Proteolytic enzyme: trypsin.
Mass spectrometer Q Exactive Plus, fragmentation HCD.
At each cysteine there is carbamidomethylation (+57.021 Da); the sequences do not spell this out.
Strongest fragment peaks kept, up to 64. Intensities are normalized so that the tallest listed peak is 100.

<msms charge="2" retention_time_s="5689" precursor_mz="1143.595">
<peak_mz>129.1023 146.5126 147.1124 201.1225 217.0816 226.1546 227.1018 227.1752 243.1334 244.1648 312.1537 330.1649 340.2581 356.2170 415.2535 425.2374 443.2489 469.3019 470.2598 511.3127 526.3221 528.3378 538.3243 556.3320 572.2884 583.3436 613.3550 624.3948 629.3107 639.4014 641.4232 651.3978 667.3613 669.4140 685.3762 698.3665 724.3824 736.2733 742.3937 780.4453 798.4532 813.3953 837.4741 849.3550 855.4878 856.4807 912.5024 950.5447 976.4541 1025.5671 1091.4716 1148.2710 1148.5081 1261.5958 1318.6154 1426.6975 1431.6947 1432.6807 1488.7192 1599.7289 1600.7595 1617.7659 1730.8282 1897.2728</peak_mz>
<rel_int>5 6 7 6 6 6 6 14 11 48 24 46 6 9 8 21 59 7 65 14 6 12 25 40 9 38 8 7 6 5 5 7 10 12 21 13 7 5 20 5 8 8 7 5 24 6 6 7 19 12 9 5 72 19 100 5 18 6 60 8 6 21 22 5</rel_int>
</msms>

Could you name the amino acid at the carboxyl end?
K, lysine.

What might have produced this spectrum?
ISELLLEGIGIGDYDDLPEPK, probability 99%

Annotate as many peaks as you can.
y12 1318.6154 | y10 1148.5081 | y4 470.2598 | y14 1488.7192 | b4 443.2489 | y2 244.1648 | b3 330.1649 | b5 556.3320 | y5 583.3436 | b5-H2O 538.3243 | b8 855.4878 | b3-H2O 312.1537 | y16 1730.8282 | b4-H2O 425.2374 | y15 1617.7659 | y8 976.4541 | y11 1261.5958 | y13 1431.6947 | internal LL 227.1752 | y6 698.3665 | b6 669.4140 | a5 528.3378 | internal EL 243.1334 | internal ELL 356.2170 | y7 813.3953 | a4 415.2535 | b7 798.4532 | internal ELLL 469.3019 | y1 147.1124 | b8-H2O 837.4741 | b9-H2O 950.5447 | internal LLL 340.2581 | y2-H2O 226.1546 | internal PE 227.1018 | b2 201.1225 | internal SE 217.0816 | y1-H2O 129.1023 | a6 641.4232 | b7-H2O 780.4453

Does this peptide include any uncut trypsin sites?
None present.

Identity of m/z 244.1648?
Peak at m/z 244.1648, assigned y2: the last 2 residues (PK), charge 1+.